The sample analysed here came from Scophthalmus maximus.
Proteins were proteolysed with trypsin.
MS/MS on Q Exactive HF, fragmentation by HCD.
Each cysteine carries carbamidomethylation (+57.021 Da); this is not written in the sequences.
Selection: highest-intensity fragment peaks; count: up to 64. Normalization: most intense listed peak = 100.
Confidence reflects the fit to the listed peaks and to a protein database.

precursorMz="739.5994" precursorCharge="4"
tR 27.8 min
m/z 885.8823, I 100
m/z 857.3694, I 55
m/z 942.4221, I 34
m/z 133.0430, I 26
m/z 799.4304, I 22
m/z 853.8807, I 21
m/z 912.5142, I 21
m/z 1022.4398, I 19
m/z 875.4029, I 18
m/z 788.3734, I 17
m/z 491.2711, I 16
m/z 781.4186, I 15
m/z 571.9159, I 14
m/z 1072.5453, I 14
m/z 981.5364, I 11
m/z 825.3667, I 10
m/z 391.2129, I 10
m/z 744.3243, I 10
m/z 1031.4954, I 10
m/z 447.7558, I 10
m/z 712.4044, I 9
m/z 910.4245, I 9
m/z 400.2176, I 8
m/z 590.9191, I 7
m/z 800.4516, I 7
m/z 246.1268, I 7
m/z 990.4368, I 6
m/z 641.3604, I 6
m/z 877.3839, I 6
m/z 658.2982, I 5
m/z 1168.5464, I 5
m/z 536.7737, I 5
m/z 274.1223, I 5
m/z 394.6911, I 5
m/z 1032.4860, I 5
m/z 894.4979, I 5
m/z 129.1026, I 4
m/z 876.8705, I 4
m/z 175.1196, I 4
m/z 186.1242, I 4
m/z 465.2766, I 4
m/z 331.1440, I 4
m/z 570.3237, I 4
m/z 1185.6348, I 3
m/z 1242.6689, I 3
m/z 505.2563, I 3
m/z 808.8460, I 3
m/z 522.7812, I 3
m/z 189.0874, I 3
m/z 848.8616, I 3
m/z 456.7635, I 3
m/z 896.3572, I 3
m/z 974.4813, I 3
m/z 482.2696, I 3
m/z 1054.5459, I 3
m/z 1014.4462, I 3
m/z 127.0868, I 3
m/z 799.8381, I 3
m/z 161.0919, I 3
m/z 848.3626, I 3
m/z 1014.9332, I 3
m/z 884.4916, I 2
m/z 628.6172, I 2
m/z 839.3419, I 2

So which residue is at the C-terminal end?
It is arginine (R).

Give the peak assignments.
885.8823 [y17++]; 857.3694 [y16++]; 942.4221 [y18++]; 133.0430 [immonium C(cam)]; 799.4304 [b9]; 853.8807 [y17-CH4SO++]; 912.5142 [b10]; 1022.4398 [y19++]; 875.4029 [y8]; 788.3734 [y7]; 781.4186 [b9-H2O]; 571.9159 [y16+++]; 1072.5453 [b11]; 825.3667 [y16-CH4SO++]; 391.2129 [b9-H2O++]; 744.3243 [y14++]; 1031.4954 [y10]; 447.7558 [b10-H2O++]; 712.4044 [b8]; 910.4245 [y18-CH4SO++]; 400.2176 [b9++]; 590.9191 [y17+++]; 246.1268 [int LC-CO]; 990.4368 [y19-CH4SO++]; 641.3604 [b7]; 658.2982 [y12++]; 1168.5464 [y11]; 536.7737 [b11++]; 274.1223 [int LC]; 394.6911 [y7++]; 1032.4860 [b21-NH3++]; 894.4979 [b10-H2O]; 876.8705 [y17-H2O++]; 175.1196 [y1]; 186.1242 [int GK]; 331.1440 [int CIG]; 570.3237 [b6]; 1185.6348 [b12]; 1242.6689 [b13]; 505.2563 [y4]; 808.8460 [y15++]; 189.0874 [b2]; 848.8616 [y16-NH3++]; 456.7635 [b10++]; 974.4813 [y9]; 1054.5459 [b11-H2O]; 799.8381 [y15-H2O++]; 161.0919 [a2]; 848.3626 [y16-H2O++]; 628.6172 [y18+++]

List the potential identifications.
TSGKPVAASLCIGPEGDM[Oxidation]HGVSPGECAVR, probability 99%

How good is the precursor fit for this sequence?
Referenced to the computed m/z of 739.5994, the error is 0.0 ppm.